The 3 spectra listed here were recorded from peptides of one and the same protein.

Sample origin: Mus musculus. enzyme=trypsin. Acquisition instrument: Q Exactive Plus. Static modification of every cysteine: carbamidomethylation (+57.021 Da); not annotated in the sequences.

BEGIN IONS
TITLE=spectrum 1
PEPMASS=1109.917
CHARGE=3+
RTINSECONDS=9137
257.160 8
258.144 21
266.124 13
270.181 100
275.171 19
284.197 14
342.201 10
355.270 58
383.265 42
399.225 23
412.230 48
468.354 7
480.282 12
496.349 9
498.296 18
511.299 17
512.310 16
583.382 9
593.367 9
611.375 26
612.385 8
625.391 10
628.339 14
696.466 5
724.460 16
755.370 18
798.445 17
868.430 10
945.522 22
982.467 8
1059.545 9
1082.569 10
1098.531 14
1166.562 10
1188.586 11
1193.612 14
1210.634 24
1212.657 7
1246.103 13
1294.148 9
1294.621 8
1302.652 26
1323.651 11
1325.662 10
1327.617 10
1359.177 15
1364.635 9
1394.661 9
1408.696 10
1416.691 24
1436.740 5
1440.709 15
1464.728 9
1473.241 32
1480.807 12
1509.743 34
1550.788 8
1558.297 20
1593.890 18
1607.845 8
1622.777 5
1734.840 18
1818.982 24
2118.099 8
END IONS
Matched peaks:
| m/z | ion |
|---|---|
| 275.171 | y2+ |
| 412.230 | y3+ |
| 511.299 | y4+ |
| 798.445 | y7+ |
| 945.522 | y8+ |
| 1082.569 | y9+ |
| 1325.662 | y11+ |
| 1509.743 | y13+ |
| 755.370 | y13++ |
| 1734.840 | y15+ |
| 1188.586 | y20++ |
| 1246.103 | y21++ |
| 1302.652 | y22++ |
| 1359.177 | y23++ |
| 1416.691 | y24++ |
| 1473.241 | y25++ |
| 1558.297 | y27++ |
| 1607.845 | y28++ |
| 270.181 | b3+ |
| 383.265 | b4+ |
| 496.349 | b5+ |
| 611.375 | b6+ |
| 724.460 | b7+ |
| 1210.634 | b11+ |
| 1480.807 | b13+ |
| 1593.890 | b14+ |
| 1818.982 | b16+ |
| 2118.099 | b19+ |
| 1059.545 | b19++ |
| 257.160 | y2-H2O+ |
| 258.144 | y2-NH3+ |
| 1193.612 | y10-NH3+ |
| 1394.661 | y12-H2O+ |
| 1294.148 | y22-NH3++ |
| 1464.728 | y25-NH3++ |
| 593.367 | b6-H2O+ |
| 355.270 | a4+ |
| 468.354 | a5+ |
| 583.382 | a6+ |
| 696.466 | a7+ |
| 266.124 | int. QH |
| 284.197 | int. GIL |
| 342.201 | int. ILD |
| 399.225 | int. GILD |
Suggested sequence: LVGILDILDEENRLPQPSDQHFTSVVHQK
Probability correct: 99%

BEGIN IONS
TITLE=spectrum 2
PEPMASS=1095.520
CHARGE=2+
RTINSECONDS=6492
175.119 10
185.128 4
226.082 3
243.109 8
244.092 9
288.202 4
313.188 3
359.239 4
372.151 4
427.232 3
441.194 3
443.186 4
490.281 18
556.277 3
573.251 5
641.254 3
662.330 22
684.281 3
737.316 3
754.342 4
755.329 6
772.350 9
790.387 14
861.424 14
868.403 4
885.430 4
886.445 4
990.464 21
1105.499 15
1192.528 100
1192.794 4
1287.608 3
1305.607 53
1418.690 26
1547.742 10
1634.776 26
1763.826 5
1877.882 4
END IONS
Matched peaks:
| m/z | ion |
|---|---|
| 175.119 | y1+ |
| 288.202 | y2+ |
| 359.239 | y3+ |
| 490.281 | y4+ |
| 662.330 | y6+ |
| 790.387 | y7+ |
| 861.424 | y8+ |
| 990.464 | y9+ |
| 1105.499 | y10+ |
| 1192.528 | y11+ |
| 1305.607 | y12+ |
| 1418.690 | y13+ |
| 1547.742 | y14+ |
| 1634.776 | y15+ |
| 1763.826 | y16+ |
| 1877.882 | y17+ |
| 185.128 | b2+ |
| 313.188 | b3+ |
| 427.232 | b4+ |
| 556.277 | b5+ |
| 772.350 | b7+ |
| 885.430 | b8+ |
| 1287.608 | y12-H2O+ |
| 754.342 | b7-H2O+ |
| 755.329 | b7-NH3+ |
| 868.403 | b8-NH3+ |
| 226.082 | int. NE-H2O |
| 243.109 | int. QN |
| 244.092 | int. NE |
| 372.151 | int. QNE |
| 443.186 | int. AQNE |
Suggested sequence: IAQNESELISDEAQGDMALR
Probability correct: 99%

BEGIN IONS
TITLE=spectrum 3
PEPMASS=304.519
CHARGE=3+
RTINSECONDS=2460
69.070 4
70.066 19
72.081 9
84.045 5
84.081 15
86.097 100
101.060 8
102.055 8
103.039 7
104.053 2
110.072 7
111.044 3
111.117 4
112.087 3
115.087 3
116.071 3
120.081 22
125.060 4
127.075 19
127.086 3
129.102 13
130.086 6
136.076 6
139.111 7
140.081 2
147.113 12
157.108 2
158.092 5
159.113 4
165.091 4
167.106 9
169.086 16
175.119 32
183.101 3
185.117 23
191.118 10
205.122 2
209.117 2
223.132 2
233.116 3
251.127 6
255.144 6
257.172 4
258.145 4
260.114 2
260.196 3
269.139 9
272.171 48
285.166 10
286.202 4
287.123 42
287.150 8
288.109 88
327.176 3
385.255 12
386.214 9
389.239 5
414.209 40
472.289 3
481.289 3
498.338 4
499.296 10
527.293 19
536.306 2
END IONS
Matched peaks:
| m/z | ion |
|---|---|
| 175.119 | y1+ |
| 272.171 | y2+ |
| 385.255 | y3+ |
| 498.338 | y4+ |
| 285.166 | b3+ |
| 414.209 | b4+ |
| 527.293 | b5+ |
| 157.108 | y1-H2O+ |
| 158.092 | y1-NH3+ |
| 255.144 | y2-NH3+ |
| 257.172 | a3+ |
| 386.214 | a4+ |
| 499.296 | a5+ |
| 70.066 | Imm-P |
| 84.045 | Imm-E-H2O |
| 86.097 | Imm-L/I |
| 102.055 | Imm-E |
| 112.087 | Imm-R-NH3 |
Suggested sequence: RGAEILPR
Probability correct: 99%

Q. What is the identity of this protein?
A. Unconventional myosin-VI (Myo6, Q64331).

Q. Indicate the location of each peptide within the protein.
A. LVGILDILDEENRLPQPSDQHFTSVVHQK (522-550), IAQNESELISDEAQGDMALR (1016-1035), RGAEILPR (1217-1224).

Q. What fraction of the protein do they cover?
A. In residues: 57 of 1262, or 5%.